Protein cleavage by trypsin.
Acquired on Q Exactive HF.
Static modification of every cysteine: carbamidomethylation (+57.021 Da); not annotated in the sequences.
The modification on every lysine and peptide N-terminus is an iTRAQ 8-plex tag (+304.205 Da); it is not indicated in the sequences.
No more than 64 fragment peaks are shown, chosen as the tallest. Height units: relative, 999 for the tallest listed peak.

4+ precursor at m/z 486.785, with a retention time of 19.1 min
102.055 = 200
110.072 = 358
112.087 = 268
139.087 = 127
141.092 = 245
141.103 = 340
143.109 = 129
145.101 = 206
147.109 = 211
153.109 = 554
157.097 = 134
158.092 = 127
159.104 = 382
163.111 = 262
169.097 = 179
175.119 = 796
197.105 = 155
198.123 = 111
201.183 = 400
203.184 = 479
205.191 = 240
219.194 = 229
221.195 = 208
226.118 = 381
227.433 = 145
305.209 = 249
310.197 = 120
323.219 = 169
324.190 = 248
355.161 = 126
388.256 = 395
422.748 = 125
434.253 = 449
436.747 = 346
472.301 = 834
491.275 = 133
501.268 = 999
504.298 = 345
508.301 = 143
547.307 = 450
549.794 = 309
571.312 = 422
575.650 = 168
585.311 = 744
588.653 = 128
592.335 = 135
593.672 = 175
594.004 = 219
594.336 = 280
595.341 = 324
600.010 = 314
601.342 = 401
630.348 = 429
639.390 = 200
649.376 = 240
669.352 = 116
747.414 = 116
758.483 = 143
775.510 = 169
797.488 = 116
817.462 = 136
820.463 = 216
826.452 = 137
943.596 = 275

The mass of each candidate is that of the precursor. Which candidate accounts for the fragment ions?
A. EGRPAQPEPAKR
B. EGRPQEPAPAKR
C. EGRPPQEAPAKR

Choose B, EGRPQEPAPAKR.

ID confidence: 99%
Marked peaks:
y1 175.119
y4 775.510
y4^2 388.256
y6 943.596
y6^2 472.301
y9^2 649.376
y11^3 504.298
b1 434.253
b2 491.275
b3^2 324.190
b5^2 436.747
b6^2 501.268
b7^2 549.794
b8^2 585.311
b10^2 669.352
y1-NH3 158.092
y4-NH3 758.483
y8-NH3^2 592.335
b3-NH3 630.348
internal PA-CO 141.103
internal PA 169.097
internal PQ-CO 198.123
internal PQ 226.118
internal PQE 355.161
imm(E) 102.055
imm(R-NH3) 112.087
intact tag 305.209